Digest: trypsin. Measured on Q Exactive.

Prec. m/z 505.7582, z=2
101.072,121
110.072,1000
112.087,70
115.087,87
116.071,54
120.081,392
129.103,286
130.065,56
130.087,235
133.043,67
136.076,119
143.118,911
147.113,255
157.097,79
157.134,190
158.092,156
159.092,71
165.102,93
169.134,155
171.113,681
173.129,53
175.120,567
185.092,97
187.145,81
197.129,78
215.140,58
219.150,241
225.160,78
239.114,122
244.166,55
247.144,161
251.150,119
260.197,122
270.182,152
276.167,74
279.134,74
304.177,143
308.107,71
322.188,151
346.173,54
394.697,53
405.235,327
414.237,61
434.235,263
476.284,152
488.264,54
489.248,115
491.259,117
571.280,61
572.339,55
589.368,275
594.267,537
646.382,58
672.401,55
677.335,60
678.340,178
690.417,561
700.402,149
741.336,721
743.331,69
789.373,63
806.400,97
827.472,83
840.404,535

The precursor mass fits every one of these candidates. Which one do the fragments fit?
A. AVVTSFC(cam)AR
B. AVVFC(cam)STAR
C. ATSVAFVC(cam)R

Result: B, AVVFC(cam)STAR.

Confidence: almost certain, 99%
What each peak is:
m/z 112.087: immonium R-NH3
m/z 120.081: immonium F
m/z 133.043: immonium C(cam)
m/z 143.118: a2
m/z 158.092: y1-NH3
m/z 171.113: b2
m/z 175.120: y1
m/z 270.182: b3
m/z 434.235: y4
m/z 594.267: y5
m/z 741.336: y6
m/z 840.404: y7